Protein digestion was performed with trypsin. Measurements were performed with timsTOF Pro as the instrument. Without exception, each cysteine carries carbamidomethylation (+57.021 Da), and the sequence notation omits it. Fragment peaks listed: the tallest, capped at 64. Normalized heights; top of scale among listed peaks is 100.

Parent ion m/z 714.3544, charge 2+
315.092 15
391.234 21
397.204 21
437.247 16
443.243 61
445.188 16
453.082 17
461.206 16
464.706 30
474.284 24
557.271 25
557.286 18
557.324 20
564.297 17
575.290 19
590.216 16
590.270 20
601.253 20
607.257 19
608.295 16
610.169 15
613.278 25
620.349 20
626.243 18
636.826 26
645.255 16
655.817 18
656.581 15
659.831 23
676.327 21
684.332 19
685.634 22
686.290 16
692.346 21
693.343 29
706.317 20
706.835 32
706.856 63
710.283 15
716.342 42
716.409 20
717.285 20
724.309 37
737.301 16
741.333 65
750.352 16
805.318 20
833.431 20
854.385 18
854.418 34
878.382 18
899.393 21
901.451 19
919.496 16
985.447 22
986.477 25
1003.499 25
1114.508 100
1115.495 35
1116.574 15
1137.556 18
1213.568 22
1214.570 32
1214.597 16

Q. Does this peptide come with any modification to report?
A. Nope.

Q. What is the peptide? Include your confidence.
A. TLVEMLQSESYK
Estimated confidence: 99%
Could also be: none

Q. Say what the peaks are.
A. y9 (1114.508); y6 (741.333); b4 (443.243); y6-NH3 (724.309); y7 (854.418); y10 iso1 (1214.570); y5 (613.278); y8 (985.447); y10 (1213.568); y3 (397.204)

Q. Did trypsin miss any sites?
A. No missed cleavages.

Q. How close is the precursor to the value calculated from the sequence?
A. From the calculated m/z, 714.3580, an error of -5.0 ppm follows.

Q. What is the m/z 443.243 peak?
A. At m/z 443.243 the ion is b4, which denotes the first 4 residues (TLVE), charge 1+.

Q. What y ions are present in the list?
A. y3, y5, y6, y7, y8, y9 and y10.